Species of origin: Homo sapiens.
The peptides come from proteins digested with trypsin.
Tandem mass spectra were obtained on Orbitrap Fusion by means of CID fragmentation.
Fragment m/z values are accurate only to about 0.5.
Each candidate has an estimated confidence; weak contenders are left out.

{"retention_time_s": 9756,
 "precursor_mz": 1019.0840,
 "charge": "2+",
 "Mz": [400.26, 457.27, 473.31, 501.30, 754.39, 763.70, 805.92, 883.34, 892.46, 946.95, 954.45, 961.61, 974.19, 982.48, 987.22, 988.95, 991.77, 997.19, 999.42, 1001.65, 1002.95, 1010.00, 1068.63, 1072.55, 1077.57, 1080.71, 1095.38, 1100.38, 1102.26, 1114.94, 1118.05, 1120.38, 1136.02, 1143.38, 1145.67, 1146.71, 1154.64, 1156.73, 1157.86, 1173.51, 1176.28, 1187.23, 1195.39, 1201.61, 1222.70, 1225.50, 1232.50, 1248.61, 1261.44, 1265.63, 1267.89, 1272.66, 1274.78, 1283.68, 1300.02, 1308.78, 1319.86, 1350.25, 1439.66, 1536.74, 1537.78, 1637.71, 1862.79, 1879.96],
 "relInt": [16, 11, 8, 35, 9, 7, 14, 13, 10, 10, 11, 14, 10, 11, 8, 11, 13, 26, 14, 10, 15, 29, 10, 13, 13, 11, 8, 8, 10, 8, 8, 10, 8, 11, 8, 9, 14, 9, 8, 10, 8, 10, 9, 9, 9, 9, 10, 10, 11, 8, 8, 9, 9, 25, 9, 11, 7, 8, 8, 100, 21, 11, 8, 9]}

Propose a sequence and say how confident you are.
(tmt)-GLTPGVEYVYTIQVLR
Chance of being right: 99%

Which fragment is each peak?
400.26 [b2+], 473.31 [a3+], 501.30 [b3+], 754.39 [b6+], 883.34 [b7+], 892.46 [y7+], 991.77 [y8+], 1010.00 [precursor-H2O++], 1145.67 [b9+], 1154.64 [y9+], 1265.63 [y10-H2O+], 1283.68 [y10+], 1308.78 [b10+], 1439.66 [y12+], 1536.74 [y13+], 1537.78 [y13+ iso1], 1637.71 [y14+]

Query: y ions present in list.
y7, y8, y9, y10, y12, y13 and y14.

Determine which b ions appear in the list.
b2, b3, b6, b7, b9 and b10.

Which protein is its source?
Fibronectin (FN1, P02751), residues 1142 to 1157.